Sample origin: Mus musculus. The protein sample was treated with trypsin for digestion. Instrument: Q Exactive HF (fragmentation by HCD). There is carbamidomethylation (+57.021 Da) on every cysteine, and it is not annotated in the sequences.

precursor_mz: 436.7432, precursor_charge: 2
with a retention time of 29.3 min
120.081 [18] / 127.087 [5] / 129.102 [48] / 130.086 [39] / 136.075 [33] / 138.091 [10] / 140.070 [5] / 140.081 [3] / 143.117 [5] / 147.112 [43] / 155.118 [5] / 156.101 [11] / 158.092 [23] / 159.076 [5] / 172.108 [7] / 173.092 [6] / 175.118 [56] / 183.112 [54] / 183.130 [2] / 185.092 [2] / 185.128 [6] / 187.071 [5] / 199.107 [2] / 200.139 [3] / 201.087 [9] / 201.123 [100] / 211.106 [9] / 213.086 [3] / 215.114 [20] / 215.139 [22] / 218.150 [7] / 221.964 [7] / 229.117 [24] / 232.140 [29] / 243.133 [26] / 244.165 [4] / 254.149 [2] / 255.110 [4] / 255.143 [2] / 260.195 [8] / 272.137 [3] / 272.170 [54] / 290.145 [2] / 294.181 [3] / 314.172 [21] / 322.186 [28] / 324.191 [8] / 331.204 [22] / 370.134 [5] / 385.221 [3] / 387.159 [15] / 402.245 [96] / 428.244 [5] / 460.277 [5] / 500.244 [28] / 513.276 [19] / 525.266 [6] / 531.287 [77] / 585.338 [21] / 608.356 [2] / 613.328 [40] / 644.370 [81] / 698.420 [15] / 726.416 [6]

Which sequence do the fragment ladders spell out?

The precursor appears at m/z 436.7432 with charge 2+; its neutral mass is 871.472 Da.

y series from the C-terminal end, starting value H2O + H+ (19.018):
y1 175.118: +156.100 = R
y2 232.140: +57.022 = G
y3 331.204: +99.064 = V
y4 402.245: +71.041 = A
y5 531.287: +129.042 = E
y6 644.370: +113.083 = L/I
Gap from the last y ion to MH+: 228.11 = perhaps D + L/I, or E + V, or M + P (order unknown)

Result: [228.11 Da]LEAVGR, incomplete where a mass is shown. L is written for L/I.

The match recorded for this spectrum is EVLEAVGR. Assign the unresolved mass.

EV weighs 228.111, for the gap of 228.11.
Total: 871.476 Da calculated, 871.472 Da from the precursor.

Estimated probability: 99%
Peaks accounted for: y1-NH3 at 158.092; int. EA-CO at 173.092; y1 at 175.118; int. EA at 201.087; a2 at 201.123; b2-H2O at 211.106; y2-NH3 at 215.114; int. LE-CO at 215.139; b2 at 229.117; y2 at 232.140; int. LE at 243.133; y6-NH3^2+ at 314.172; b3-H2O at 324.191; y3 at 331.204; y4-NH3 at 385.221; y4 at 402.245; y5-H2O at 513.276; y5 at 531.287; y6 at 644.370; y7-NH3 at 726.416